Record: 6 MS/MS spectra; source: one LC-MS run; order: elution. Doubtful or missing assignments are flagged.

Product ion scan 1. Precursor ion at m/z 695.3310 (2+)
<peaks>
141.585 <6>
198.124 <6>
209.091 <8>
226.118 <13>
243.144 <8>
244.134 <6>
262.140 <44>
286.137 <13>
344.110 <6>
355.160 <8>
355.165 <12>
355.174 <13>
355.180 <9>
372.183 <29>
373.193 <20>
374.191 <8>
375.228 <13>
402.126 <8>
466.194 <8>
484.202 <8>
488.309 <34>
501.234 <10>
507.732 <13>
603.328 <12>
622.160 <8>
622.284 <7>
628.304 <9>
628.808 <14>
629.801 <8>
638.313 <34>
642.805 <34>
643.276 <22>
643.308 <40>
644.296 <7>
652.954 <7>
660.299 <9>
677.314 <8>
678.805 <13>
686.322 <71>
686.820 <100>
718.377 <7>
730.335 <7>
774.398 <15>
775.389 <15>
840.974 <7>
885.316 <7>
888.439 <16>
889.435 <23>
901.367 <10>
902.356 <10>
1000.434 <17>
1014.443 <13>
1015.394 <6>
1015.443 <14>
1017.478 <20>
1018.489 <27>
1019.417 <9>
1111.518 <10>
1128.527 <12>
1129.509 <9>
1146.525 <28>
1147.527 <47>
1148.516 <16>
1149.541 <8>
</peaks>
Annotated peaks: 262.140 (y2), 375.228 (y3), 488.309 (y4), 603.328 (y5), 774.398 (y7), 889.435 (y8), 1018.489 (y9), 1147.527 (y10), 638.313 (y11++), 243.144 (b2), 372.183 (b3), 501.234 (b4), 902.356 (b8), 1015.443 (b9), 1128.527 (b10), 622.284 (b11++), 244.134 (y2-H2O), 1129.509 (y10-H2O), 629.801 (y11-NH3++), 226.118 (b2-NH3), 355.160 (b3-NH3), 484.202 (b4-NH3), 885.316 (b8-NH3), 1111.518 (b10-NH3), 686.322 (parent-H2O++), 686.820 (parent-NH3++), 402.126 (internal-N(deam)GND)
Suggested sequence: NKEEN(deam)GNDLIDK [tentative]; or NKEENGN(deam)DLIDK [tentative]
Positional isomers that this scan does not fully resolve.

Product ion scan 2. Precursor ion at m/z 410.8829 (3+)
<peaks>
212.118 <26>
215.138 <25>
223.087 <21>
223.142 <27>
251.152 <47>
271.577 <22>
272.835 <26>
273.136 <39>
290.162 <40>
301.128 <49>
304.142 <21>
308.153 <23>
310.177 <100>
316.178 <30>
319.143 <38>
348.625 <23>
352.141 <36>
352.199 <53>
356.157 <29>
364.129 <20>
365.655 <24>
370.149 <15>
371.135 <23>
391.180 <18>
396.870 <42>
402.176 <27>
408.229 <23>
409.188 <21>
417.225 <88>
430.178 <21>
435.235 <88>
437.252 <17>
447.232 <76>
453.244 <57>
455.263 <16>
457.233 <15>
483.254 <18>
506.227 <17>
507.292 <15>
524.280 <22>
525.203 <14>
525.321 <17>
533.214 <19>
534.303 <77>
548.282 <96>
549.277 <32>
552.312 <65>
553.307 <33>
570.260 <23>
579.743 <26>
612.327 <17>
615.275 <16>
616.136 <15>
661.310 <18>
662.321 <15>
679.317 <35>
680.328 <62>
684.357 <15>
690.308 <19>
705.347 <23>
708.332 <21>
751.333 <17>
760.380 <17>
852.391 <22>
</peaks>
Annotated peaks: 310.177 (y2), 447.232 (y3), 548.282 (y4), 679.317 (y5), 251.152 (b2), 352.199 (b3), 453.244 (b4), 552.312 (b5), 661.310 (y5-H2O), 760.380 (y6-H2O), 435.235 (b4-H2O), 534.303 (b5-H2O), 402.176 (internal-THY), 533.214 (internal-MTHY)
Suggested sequence: HITTVMTHYK [confident]
Calculated mass: 1229.6227 Da | Error: +3.4 ppm | Cleavages seen: 7 of 9

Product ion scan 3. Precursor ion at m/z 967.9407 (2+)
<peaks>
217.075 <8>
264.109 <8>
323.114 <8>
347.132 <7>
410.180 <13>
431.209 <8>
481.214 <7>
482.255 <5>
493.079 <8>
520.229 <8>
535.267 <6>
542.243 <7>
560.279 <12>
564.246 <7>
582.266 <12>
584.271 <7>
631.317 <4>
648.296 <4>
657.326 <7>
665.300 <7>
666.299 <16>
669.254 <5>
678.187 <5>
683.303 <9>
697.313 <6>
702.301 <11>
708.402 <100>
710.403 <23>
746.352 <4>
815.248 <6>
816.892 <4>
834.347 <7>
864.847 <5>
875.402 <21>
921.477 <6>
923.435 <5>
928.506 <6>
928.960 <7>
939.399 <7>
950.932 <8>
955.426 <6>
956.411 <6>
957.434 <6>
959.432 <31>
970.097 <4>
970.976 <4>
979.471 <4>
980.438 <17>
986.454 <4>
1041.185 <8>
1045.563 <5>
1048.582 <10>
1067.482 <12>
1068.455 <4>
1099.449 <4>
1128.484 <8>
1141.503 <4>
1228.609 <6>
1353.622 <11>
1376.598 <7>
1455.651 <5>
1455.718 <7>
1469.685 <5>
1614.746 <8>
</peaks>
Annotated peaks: 560.279 (y6), 631.317 (y7), 979.471 (y10), 1353.622 (y13), 875.402 (y17++), 410.180 (b4), 481.214 (b5), 582.266 (b6), 683.303 (b7), 956.411 (b9), 1141.503 (b11), 564.246 (b6-H2O), 665.300 (b7-H2O), 939.399 (b9-NH3), 959.432 (parent-NH3++)
Suggested sequence: NAHSATTWSGQYAGGAEAR [leaning]

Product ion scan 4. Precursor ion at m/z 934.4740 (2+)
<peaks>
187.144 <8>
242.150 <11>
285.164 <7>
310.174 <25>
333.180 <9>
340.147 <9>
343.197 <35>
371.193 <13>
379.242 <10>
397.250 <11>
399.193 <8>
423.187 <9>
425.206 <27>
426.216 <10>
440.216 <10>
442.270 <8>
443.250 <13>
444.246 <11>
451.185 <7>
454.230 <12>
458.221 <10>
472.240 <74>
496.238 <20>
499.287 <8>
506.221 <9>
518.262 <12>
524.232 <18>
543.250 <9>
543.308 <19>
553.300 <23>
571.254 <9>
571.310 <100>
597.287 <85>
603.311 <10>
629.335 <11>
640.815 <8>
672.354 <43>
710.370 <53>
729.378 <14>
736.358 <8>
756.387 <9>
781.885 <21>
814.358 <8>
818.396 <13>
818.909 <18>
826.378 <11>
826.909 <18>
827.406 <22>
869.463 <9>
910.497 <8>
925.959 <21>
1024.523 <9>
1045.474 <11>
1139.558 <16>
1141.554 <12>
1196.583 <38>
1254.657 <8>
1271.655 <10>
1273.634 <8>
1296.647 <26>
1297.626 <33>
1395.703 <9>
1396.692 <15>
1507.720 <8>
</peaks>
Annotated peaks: 310.174 (y2), 425.206 (y3), 496.238 (y4), 597.287 (y5), 710.370 (y6), 910.497 (y8), 1024.523 (y9), 1139.558 (y10), 1196.583 (y11), 1297.626 (y12), 1396.692 (y13), 827.406 (y15++), 343.197 (b3), 472.240 (b4), 571.310 (b5), 672.354 (b6), 729.378 (b7), 1045.474 (b10), 1271.655 (b12), 640.815 (y12-NH3++), 1507.720 (y14-H2O), 818.396 (y15-H2O++), 454.230 (b4-H2O), 553.300 (b5-H2O), 826.378 (b8-H2O), 1141.554 (b11-NH3), 187.144 (a2), 444.246 (a4), 925.959 (parent-NH3++), 242.150 (internal-LQ), 371.193 (internal-LQE), 451.185 (internal-TADY), 458.221 (internal-QEVT)
Suggested sequence: TLQEVTGN(deam)NSIITADYK [fairly confident]; or TLQEVTGNN(deam)SIITADYK [doubtful]
Positional isomers that this scan does not fully resolve.
Calculated mass: 1866.9211 Da | Error: +6.6 ppm | Cleavages seen: 14 of 16

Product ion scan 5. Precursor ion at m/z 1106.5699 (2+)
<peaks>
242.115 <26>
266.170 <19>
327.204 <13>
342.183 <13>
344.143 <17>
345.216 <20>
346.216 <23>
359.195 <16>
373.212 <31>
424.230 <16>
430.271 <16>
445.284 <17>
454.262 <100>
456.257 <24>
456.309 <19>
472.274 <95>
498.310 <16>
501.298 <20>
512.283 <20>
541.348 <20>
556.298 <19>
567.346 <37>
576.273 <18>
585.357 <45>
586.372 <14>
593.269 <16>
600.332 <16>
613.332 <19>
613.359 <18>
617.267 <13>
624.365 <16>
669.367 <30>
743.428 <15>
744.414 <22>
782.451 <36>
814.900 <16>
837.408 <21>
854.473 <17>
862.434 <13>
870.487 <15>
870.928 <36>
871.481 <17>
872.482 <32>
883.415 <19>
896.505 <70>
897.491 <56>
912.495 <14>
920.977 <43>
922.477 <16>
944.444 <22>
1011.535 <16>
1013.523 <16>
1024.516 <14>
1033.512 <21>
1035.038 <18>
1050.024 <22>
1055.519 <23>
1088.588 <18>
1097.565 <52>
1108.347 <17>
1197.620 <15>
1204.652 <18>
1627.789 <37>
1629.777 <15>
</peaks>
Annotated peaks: 498.310 (y4), 669.367 (y6), 782.451 (y7), 897.491 (y8), 1011.535 (y9), 1197.620 (y10), 1627.789 (y15), 870.928 (y16++), 1050.024 (y20++), 373.212 (b4), 472.274 (b5), 585.357 (b6), 743.428 (b8), 871.481 (b9), 1033.512 (b20++), 862.434 (y16-NH3++), 454.262 (b5-H2O), 567.346 (b6-H2O), 624.365 (b7-H2O), 854.473 (b9-NH3), 1024.516 (b20-H2O++), 1097.565 (parent-H2O++)
Suggested sequence: LTGTVIGTQGSWNN(deam)IGNTIHK [tentative]; or LTGTVIGTQGSWN(deam)NIGNTIHK [tentative]
Positional isomers that this scan does not fully resolve.

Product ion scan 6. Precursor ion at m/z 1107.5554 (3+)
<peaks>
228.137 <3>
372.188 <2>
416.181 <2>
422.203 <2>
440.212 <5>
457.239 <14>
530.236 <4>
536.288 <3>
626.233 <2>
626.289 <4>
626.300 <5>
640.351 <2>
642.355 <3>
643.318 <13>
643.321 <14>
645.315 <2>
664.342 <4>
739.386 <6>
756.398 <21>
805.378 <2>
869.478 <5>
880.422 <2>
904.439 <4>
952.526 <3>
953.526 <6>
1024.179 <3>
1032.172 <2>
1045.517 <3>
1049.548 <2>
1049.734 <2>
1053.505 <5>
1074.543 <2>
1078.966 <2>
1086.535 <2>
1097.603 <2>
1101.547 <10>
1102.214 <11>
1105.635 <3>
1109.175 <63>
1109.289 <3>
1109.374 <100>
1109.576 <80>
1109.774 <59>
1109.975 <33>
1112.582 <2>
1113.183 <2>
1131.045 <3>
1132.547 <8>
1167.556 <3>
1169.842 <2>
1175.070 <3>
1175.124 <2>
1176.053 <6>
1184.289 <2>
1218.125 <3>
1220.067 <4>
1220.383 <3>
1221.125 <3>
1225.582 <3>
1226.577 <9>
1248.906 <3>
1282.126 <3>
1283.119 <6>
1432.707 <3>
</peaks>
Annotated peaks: 805.378 (y7), 904.439 (y8), 1053.505 (y18++), 1132.547 (y20++), 1176.053 (y21++), 1226.577 (y22++), 1283.119 (y23++), 1432.707 (y25++), 228.137 (b2), 457.239 (b4), 643.321 (b5), 756.398 (b6), 869.478 (b7), 1167.556 (y21-NH3++), 440.212 (b4-NH3), 626.289 (b5-NH3), 952.526 (b8-H2O), 1101.547 (parent-H2O+++), 530.236 (internal-NTQW)
Suggested sequence: INTQWLLTSGTTEANAWK(succ)STLVGHDTFTK [doubtful]

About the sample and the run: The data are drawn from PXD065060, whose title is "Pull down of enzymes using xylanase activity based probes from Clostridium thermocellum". Organism of origin: Acetivibrio thermocellus DSM 2360. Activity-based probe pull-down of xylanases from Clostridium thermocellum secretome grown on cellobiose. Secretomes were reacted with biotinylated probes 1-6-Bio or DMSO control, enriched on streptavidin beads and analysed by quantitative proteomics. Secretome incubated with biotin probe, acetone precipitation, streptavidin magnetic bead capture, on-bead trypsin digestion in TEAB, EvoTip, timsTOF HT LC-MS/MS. The sample: strain: DSM 2360; material: secretome; medium: MTC medium with cellobiose. Digested with trypsin. Measured on timsTOF HT.